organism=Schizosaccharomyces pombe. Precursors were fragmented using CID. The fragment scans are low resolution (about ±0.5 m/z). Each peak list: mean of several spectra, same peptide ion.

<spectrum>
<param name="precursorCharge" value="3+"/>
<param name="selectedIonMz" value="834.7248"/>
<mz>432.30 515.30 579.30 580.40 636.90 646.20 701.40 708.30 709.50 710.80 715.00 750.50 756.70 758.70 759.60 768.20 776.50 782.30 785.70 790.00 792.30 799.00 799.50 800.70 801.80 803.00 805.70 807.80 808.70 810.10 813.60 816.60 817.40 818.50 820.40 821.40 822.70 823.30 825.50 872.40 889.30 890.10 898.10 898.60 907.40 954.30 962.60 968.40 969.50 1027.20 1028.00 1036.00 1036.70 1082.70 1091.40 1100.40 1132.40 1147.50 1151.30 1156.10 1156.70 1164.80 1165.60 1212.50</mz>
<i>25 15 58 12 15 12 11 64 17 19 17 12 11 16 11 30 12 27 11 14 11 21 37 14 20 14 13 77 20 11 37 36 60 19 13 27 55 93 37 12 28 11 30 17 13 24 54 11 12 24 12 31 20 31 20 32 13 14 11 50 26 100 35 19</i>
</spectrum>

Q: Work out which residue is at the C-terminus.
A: R, arginine.

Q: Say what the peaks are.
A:
b21 2+ 1164.80
y13 2+ 807.80
y5 708.30
y4 579.30
b18 2+ 962.60
b20 2+ 1100.40
b19 2+ 1036.00
b15 2+ 768.20
b17 2+ 898.10
y6 821.40
y3 432.30
y9 1212.50
y11 2+ 715.00
b13-H2O 2+ 636.90
y4 M+1 580.40
b8 776.50
y12 2+ 750.50
y7 968.40
b14-H2O 2+ 701.40

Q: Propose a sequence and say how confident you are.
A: QAHVGVALLNASEEDM(ox)LEM(ox)QER, probability 0.99

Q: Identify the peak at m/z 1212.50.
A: m/z 1212.50, ion y9, the last 9 residues (EDMLEMQER), charge 1+.

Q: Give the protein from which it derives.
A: Endoplasmic reticulum transmembrane helix translocase (cta4, O14072), residues 834 to 855.

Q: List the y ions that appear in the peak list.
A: y3, y4, y5, y6, y7, y9, y11, y12 and y13.